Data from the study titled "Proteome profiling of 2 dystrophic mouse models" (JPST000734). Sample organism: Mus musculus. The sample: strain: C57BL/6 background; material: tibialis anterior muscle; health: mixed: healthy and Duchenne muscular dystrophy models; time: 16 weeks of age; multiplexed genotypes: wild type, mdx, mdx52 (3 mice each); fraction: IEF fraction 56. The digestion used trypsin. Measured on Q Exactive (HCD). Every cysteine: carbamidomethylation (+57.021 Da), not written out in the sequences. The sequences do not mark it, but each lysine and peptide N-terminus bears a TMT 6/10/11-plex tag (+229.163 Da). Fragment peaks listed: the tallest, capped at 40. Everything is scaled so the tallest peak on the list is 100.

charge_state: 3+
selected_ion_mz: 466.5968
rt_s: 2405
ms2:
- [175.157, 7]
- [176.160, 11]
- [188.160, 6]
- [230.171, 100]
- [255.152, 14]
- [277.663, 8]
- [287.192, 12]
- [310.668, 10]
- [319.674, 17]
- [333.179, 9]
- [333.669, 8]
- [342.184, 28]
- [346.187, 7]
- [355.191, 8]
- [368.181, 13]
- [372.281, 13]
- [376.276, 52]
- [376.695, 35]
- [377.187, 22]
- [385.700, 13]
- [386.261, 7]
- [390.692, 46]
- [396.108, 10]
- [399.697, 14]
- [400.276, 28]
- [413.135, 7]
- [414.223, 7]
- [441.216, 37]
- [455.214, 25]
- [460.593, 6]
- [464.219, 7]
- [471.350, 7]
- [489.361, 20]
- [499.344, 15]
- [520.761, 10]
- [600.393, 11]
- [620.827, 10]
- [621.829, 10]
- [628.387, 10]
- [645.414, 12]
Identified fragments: none made
Call: no reliable match
Measured neutral mass: 1396.769 Da